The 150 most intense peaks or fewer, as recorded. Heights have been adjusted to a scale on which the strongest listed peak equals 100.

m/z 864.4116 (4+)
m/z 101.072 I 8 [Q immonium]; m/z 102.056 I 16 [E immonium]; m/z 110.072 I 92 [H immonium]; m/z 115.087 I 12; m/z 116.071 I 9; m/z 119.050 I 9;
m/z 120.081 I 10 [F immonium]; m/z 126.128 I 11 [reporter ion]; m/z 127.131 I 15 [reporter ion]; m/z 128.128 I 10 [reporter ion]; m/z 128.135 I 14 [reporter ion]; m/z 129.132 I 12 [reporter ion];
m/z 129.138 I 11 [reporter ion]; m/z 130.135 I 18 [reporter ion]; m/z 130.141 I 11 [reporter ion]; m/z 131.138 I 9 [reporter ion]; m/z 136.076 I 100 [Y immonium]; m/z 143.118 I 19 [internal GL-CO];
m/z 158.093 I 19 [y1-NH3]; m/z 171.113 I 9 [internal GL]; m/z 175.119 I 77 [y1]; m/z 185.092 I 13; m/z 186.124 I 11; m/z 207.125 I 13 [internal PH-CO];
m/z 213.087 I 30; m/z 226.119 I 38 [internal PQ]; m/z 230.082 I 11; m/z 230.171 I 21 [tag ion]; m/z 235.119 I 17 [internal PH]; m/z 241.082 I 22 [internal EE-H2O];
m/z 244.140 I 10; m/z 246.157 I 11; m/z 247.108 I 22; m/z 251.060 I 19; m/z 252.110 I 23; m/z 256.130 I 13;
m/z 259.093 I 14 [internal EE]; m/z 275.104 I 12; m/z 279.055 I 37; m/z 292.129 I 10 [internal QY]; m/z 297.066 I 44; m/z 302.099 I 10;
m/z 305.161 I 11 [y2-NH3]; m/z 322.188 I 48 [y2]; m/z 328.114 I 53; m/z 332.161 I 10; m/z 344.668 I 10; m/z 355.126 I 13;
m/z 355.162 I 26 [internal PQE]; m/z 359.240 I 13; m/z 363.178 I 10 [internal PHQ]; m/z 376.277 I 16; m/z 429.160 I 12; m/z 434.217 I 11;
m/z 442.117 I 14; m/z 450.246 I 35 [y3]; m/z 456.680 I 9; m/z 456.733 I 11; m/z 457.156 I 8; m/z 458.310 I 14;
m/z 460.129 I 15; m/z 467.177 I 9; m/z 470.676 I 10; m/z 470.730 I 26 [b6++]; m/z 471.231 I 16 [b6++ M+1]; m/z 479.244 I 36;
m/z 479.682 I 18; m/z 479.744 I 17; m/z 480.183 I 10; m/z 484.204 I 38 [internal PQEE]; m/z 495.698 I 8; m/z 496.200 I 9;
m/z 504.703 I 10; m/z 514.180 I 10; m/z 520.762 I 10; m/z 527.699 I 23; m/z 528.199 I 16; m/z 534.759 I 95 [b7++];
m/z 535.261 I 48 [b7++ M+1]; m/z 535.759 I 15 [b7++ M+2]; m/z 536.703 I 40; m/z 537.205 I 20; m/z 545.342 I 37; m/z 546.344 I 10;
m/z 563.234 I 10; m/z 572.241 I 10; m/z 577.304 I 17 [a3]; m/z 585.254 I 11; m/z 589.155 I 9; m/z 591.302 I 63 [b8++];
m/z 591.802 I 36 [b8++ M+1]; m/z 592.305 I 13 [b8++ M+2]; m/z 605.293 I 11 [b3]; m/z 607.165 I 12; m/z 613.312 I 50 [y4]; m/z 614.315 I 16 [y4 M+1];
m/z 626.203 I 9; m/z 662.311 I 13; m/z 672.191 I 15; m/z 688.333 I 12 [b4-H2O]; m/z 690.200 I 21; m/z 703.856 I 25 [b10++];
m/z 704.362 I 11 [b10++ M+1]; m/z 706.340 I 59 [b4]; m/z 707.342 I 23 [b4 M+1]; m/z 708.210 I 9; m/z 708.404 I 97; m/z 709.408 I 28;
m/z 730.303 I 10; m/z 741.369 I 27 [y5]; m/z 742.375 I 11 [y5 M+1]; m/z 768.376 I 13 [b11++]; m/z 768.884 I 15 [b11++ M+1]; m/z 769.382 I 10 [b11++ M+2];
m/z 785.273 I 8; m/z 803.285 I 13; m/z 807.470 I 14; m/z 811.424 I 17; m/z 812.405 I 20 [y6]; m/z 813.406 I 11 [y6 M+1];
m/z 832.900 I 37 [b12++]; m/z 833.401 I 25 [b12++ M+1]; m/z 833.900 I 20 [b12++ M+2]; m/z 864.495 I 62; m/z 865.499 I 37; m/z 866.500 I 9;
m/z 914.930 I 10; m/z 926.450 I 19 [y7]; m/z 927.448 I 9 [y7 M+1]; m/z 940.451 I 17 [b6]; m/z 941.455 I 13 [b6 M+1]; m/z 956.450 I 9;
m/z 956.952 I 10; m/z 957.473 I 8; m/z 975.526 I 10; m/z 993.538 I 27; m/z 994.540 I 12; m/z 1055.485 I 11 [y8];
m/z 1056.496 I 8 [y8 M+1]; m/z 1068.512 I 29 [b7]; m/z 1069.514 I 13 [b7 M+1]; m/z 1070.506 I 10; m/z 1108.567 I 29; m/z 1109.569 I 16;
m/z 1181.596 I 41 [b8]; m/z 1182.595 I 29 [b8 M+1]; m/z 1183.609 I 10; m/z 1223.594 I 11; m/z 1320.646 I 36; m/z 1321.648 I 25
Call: [TMT6plex]-C[Carbamidomethyl]NTTPHQIPQEEYTATGLEENAQYQFR (prob. 99%)
Elemental formula: C146[13C]4H225N40[15N]O51S | Error: +2.2 ppm | Bond coverage: 16 of 26 | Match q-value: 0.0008 | Protein match: Titin (Ttn, A2ASS6) | Protein positions: 21028-21054 | Precursor neutral mass: 3453.617 Da | Residues the ladder does not order: C1-T3, P5-H6, P9-Q10, Y13-E19

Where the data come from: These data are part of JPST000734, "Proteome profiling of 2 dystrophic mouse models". The sample derives from Mus musculus. Conditions of this sample: strain: C57BL/6 background; material: tibialis anterior muscle; health: mixed: healthy and Duchenne muscular dystrophy models; time: 80 weeks of age; multiplexed genotypes: wild type, mdx, mdx52 (3 mice each); fraction: IEF fraction 54. Enzymatic digestion was performed using trypsin. How were the spectra acquired? On Q Exactive, using HCD.